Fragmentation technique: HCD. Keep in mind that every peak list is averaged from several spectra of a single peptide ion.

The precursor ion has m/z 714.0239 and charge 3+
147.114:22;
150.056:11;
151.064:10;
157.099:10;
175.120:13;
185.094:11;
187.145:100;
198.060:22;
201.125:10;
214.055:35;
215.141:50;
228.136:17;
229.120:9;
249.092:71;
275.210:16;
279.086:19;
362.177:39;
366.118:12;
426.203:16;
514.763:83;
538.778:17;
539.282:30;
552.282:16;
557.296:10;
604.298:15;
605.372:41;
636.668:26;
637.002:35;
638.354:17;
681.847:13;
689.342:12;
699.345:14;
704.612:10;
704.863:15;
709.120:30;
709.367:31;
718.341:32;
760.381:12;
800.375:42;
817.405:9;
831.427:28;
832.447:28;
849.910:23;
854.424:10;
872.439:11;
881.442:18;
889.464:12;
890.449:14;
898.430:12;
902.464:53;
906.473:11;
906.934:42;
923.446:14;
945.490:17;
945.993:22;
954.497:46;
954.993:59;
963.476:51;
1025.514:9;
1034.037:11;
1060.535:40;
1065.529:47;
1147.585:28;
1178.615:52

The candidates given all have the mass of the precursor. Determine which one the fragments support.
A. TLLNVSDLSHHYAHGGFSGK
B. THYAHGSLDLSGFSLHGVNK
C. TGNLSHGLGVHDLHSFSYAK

A fits best. b and y ions matched: 11 for A, 1 for B and 1 for C.

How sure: 99%
Fragment matches:
* 187.15 = a2
* 963.48 = y18++
* 215.14 = b2
* 800.38 = y15++
* 906.93 = y17++
* 849.91 = y16++
* 147.11 = y1
* 552.28 = y6
* 699.35 = y13++
* 923.45 = y9
* 681.85 = b12-H2O++
* 689.34 = y7
* 760.38 = y8